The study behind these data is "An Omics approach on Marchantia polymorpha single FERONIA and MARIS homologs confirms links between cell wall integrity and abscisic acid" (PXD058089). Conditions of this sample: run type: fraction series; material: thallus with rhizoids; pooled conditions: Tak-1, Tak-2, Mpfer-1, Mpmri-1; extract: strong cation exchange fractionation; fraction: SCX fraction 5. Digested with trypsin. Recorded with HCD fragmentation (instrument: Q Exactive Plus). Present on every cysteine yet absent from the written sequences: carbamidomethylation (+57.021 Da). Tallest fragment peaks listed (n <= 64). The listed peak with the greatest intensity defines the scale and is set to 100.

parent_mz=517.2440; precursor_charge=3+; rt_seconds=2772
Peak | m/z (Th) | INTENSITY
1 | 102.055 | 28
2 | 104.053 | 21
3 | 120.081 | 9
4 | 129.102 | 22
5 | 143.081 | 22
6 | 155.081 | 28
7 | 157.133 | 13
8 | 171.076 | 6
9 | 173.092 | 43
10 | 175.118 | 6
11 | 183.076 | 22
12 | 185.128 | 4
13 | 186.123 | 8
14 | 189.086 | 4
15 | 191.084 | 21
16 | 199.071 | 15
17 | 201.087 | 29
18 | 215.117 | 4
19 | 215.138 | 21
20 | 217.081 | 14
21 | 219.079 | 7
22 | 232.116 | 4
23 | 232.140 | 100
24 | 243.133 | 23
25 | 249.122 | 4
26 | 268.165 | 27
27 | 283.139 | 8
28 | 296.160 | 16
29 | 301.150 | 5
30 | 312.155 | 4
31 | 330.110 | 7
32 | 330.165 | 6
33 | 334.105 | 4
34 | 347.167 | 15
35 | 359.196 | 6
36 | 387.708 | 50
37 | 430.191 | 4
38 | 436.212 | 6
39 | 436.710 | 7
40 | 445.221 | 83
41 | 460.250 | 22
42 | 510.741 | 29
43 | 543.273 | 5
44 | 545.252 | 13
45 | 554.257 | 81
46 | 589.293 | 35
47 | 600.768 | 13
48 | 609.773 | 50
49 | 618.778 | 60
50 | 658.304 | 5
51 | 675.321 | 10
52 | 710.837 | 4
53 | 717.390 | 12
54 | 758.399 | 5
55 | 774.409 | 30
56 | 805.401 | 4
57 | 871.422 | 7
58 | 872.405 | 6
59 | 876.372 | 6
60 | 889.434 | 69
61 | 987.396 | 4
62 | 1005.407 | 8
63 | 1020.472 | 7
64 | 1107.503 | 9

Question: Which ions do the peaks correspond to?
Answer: a1 (102.055) | imm(M) (104.053) | internal AI-CO (157.133) | a2 (173.092) | y1 (175.118) | b2-H2O (183.076) | internal AI (185.128) | internal GK (186.123) | internal ES-CO (189.086) | internal SM-CO (191.084) | internal ES-H2O (199.071) | b2 (201.087) | internal IE-CO (215.138) | internal ES (217.081) | internal SM (219.079) | y2 (232.140) | internal IE (243.133) | b3-H2O (296.160) | internal N[Deamidated]GK (301.150) | internal IES-H2O (312.155) | internal IES (330.165) | internal SMN[Deamidated] (334.105) | y3 (347.167) | y6²⁺ (359.196) | y7²⁺ (387.708) | internal N[Deamidated]GKE (430.191) | y8-H2O²⁺ (436.212) | y8-NH3²⁺ (436.710) | y8²⁺ (445.221) | y4 (460.250) | y9²⁺ (510.741) | y10-H2O²⁺ (545.252) | y10²⁺ (554.257) | y5 (589.293) | y11-H2O²⁺ (609.773) | y11²⁺ (618.778) | y12²⁺ (675.321) | y13²⁺ (710.837) | y6 (717.390) | y7 (774.409) | y8-H2O (871.422) | y8-NH3 (872.405) | y8 (889.434) | y9 (1020.472) | y10 (1107.503)

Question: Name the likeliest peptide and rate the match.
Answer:
1. EAIESMN[Deamidated]GKELDGR	firm

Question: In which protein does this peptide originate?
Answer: RRM domain-containing protein (AXG93_3562s1000, A0A176WRZ2), residues 102 to 115 (not unique: other genes encoding it, 2).